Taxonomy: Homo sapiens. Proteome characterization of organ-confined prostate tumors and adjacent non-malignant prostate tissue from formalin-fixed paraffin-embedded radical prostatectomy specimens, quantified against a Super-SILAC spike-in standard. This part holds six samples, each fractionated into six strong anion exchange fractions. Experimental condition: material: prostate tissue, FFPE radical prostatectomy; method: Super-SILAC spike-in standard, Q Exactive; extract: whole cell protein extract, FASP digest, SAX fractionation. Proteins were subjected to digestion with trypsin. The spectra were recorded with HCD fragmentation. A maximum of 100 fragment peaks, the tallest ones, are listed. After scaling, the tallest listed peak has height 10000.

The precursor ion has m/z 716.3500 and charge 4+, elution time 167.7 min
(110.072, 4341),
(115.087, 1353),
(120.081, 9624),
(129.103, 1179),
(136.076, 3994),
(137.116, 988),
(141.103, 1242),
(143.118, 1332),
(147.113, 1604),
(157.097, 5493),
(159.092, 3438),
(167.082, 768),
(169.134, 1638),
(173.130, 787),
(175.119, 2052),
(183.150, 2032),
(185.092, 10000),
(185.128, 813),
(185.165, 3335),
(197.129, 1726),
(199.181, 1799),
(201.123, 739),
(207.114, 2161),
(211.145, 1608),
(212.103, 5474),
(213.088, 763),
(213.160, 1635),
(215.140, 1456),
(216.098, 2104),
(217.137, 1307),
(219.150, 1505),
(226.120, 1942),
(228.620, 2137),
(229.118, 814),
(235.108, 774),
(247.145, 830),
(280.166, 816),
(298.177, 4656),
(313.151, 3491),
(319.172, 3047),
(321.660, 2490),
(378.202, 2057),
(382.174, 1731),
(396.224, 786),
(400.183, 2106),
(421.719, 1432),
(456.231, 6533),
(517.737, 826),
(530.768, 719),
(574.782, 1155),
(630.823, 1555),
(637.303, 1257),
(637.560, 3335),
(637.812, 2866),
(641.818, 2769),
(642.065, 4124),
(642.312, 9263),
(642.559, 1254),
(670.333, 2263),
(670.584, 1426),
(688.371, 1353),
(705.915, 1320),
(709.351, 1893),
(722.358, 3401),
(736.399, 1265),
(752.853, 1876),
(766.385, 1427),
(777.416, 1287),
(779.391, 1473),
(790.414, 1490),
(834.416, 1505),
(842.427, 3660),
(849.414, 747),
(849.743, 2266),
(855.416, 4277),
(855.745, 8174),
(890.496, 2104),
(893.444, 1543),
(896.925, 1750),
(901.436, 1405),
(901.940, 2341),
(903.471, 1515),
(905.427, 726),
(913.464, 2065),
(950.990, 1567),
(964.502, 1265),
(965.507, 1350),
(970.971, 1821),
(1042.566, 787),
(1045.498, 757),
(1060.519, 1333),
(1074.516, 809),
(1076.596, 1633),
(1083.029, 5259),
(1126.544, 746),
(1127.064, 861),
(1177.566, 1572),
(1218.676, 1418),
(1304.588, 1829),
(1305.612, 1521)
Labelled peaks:
- y1, 175.119
- y3, 319.172
- y4, 456.231
- y4 2+, 228.620
- y5, 642.312
- y5 2+, 321.660
- y6 2+, 378.202
- y7, 842.427
- y7 2+, 421.719
- y8, 913.464
- y9, 1060.519
- y9 2+, 530.768
- y11, 1304.588
- y12 2+, 709.351
- y14 2+, 834.416
- y19 2+, 1083.029
- y19 3+, 722.358
- y20 2+, 1126.544
- y23 3+, 855.745
- y24 3+, 893.444
- y24 4+, 670.333
- b2, 185.092
- b3, 298.177
- b17 2+, 901.940
- y5-NH3 2+, 313.151
- y19-NH3 2+, 1074.516
- b2-H2O, 167.082
- b3-H2O, 280.166
- b9-H2O, 905.427
- b12-H2O, 1177.566
- b20-H2O 2+, 1045.498
- a2, 157.097
- internal SL-CO, 173.130
- internal PL-CO, 183.150
- internal SL, 201.123
- internal PL, 211.145
- internal PN(deam), 213.088
- internal TN, 216.098
- internal PQ, 226.120
- immonium H, 110.072
- immonium F, 120.081
- immonium W, 159.092
- y24 4+ 13C, 670.584
First choice: SPLPN(deam)TSPQGTNHLIEDFASLWHSGR (80%) or SPLPNTSPQGTN(deam)HLIEDFASLWHSGR (10%) or SPLPNTSPQGTNHLIEDFASLWHSGR as its M+1 isotope (5%)
Protein: Protein prune homolog 2 (PRUNE2, Q8WUY3)
Residues: 748-773
Taxon: Homo sapiens
Measured neutral mass: 2861.371 Da